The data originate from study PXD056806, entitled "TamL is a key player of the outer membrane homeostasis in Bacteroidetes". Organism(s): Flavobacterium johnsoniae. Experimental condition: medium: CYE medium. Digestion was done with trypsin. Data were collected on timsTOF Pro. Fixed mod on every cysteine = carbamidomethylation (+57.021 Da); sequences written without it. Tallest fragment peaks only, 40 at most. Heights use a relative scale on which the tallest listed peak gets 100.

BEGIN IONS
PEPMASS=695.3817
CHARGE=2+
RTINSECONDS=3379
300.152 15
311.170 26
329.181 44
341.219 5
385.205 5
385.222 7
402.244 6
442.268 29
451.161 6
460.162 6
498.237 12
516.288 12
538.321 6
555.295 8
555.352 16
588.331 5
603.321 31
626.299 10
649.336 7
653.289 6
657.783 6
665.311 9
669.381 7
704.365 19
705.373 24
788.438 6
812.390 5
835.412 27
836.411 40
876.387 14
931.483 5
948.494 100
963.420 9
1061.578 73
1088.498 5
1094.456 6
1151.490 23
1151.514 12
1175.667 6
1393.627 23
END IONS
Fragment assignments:
y9 948.494
y10 1061.578
b3 329.181
y6 603.321
b4 442.268
y8 835.412
b3-H2O 311.170
y7 704.365
b5 555.352
y5 516.288
y4-NH3 385.222
b5-NH3 538.321
y4 402.244
y9-NH3 931.483
First choice: NTIIIMTSNVGAR - 99%
Molecular formula: C58H104N18O19S
Matched intensity: 59%
Order not fixed by the main ion series: N1-I3, V10-R13